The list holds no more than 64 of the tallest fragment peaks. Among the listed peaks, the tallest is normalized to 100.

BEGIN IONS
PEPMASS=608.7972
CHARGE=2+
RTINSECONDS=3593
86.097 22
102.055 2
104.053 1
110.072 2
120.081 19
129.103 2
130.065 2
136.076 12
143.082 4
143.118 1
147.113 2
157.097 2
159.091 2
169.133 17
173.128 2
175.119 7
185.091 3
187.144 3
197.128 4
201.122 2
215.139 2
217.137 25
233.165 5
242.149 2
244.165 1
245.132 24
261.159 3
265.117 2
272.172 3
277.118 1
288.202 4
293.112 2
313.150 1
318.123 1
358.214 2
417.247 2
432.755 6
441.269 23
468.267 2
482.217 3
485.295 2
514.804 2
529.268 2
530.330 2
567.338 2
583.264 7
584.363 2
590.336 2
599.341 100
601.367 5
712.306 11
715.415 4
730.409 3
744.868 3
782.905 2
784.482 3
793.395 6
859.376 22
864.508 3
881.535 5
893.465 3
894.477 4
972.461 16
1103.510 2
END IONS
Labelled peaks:
  175.119 y1
  482.217 y3
  583.264 y4
  712.306 y5
  859.376 y6
  972.461 y7
  1103.510 y8
  245.132 b2
  358.214 b3
  318.123 y2-NH3
  217.137 a2
  86.097 imm L/I
  102.055 imm E
  104.053 imm M
  120.081 imm F
Rank 1: LMIFETFC(cam)R - 99%
Theoretical neutral mass: 1215.5780 Da; Explained intensity: 38%; Bond coverage: 7 of 8; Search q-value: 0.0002; Protein match: Eukaryotic translation initiation factor 3 subunit E (PSYICH_LOCUS14925, A0A9P0D885); Order not fixed by the main ion series: F7-C8

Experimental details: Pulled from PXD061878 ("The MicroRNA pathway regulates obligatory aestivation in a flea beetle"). The sample was sourced from Psylliodes chrysocephalus. Digestion protease: trypsin. Data were collected with HCD fragmentation on Q Exactive.